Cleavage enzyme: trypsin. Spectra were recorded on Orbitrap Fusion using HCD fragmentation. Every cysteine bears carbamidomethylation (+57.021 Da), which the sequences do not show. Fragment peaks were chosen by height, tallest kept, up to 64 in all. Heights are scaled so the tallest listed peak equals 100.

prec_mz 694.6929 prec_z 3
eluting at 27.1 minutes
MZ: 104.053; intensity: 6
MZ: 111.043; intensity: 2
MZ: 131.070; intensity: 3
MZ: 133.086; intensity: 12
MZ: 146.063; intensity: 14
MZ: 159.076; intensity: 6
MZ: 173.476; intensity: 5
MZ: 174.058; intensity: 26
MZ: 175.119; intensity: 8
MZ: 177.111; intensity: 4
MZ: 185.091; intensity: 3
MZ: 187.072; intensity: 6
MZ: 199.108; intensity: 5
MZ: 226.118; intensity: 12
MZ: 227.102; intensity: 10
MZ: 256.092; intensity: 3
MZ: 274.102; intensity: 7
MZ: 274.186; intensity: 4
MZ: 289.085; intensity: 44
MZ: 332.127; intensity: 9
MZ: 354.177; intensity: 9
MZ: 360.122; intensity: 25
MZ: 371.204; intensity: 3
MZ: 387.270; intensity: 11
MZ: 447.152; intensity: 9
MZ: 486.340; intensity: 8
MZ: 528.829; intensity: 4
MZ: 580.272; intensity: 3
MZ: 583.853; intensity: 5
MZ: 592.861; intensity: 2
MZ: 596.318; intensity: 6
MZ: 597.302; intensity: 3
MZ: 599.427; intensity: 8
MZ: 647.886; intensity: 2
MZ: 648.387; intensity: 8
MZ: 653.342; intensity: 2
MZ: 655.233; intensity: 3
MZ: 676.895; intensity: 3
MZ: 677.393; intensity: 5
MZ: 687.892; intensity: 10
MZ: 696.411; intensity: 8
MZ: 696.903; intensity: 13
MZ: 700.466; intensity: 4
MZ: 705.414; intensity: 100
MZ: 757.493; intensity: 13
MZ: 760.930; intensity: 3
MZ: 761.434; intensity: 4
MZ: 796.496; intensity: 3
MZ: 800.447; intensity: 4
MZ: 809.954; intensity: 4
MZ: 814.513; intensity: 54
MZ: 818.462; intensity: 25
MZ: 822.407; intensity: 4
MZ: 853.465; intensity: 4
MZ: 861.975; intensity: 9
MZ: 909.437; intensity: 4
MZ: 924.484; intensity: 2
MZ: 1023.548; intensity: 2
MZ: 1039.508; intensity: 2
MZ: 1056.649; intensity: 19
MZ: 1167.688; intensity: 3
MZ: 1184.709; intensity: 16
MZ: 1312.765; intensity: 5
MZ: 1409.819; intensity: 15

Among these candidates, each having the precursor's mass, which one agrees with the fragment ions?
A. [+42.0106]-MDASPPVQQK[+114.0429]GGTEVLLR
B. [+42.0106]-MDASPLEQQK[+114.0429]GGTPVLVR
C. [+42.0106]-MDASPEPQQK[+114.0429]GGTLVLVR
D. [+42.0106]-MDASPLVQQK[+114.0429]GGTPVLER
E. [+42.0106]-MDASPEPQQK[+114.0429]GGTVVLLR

Candidate C, [+42.0106]-MDASPEPQQK[+114.0429]GGTLVLVR.

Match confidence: very strong, 99%
Peak annotations: {"104.053": "immonium M", "146.063": "a1", "159.076": "int. AS", "174.058": "b1", "175.119": "y1", "185.091": "int. SP", "187.072": "int. DA", "199.108": "int. PE-CO", "226.118": "int. PQ", "227.102": "int. PE", "256.092": "int. DAS-H2O", "274.102": "int. DAS", "274.186": "y2", "289.085": "b2", "332.127": "a3", "354.177": "int. PQQ", "360.122": "b3", "371.204": "int. QK[+114.0429]", "387.270": "y3", "447.152": "b4", "486.340": "y4", "528.829": "y9 2+", "580.272": "int. PEPQQ", "583.853": "y10-H2O 2+", "592.861": "y10 2+", "596.318": "int. PQQK[+114.0429]", "599.427": "y5", "647.886": "y11-H2O 2+", "655.233": "b6-H2O", "696.411": "y12-H2O 2+", "696.903": "y12-NH3 2+", "700.466": "y6", "705.414": "y12 2+", "757.493": "y7", "760.930": "y13-H2O 2+", "761.434": "y13-H2O 2+ iso1", "796.496": "y8-H2O", "809.954": "y14-NH3 2+", "814.513": "y8", "818.462": "y14 2+", "822.407": "int. PEPQQK[+114.0429]", "853.465": "y15-NH3 2+", "861.975": "y15 2+", "1056.649": "y9", "1167.688": "y10-NH3", "1184.709": "y10", "1312.765": "y11", "1409.819": "y12"}